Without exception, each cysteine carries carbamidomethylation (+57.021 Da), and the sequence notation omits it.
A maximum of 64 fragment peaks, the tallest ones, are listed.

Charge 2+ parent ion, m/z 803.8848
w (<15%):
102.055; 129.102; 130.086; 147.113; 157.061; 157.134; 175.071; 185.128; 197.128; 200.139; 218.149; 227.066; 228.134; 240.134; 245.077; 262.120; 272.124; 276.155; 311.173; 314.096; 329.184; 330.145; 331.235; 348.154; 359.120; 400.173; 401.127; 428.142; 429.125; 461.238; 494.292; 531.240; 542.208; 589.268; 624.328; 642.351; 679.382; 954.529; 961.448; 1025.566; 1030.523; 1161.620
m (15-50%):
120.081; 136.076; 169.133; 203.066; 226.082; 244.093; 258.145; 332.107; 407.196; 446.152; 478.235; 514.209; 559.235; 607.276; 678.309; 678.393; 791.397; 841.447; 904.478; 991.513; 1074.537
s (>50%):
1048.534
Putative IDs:
#1 SDENIGSLIAEAMEK 99%
Modified residues: none | Backbone bonds with an ion: 13 of 14 | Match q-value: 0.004 | Cleavage: one end was not made by the enzyme
Labelled peaks: 102.055 [imm. E], 129.102 [y1-H2O], 130.086 [y1-NH3], 147.113 [y1], 157.134 [internal IA-CO], 175.071 [a2], 185.128 [internal IA], 200.139 [internal NI-CO], 203.066 [b2], 226.082 [internal EN-H2O], 227.066 [internal DE-H2O], 228.134 [internal NI], 244.093 [internal EN], 245.077 [internal DE], 258.145 [y2-H2O], 272.124 [internal AEA], 276.155 [y2], 314.096 [b3-H2O], 332.107 [b3], 359.120 [internal DEN], 407.196 [y3], 428.142 [b4-H2O], 429.125 [b4-NH3], 446.152 [b4], 478.235 [y4], 531.240 [a5], 542.208 [b5-NH3], 559.235 [b5], 589.268 [y5-H2O], 607.276 [y5], 678.309 [y6], 791.397 [y7], 904.478 [y8], 991.513 [y9], 1030.523 [y10-H2O], 1048.534 [y10], 1161.620 [y11]

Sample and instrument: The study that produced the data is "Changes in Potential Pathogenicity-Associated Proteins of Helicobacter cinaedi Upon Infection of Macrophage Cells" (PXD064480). The sample originates from Helicobacter cinaedi CCUG 18818 = ATCC BAA-847. Experimental condition: strain: ATCC BAA-847. For digestion, trypsin was used. Run on Q Exactive HF.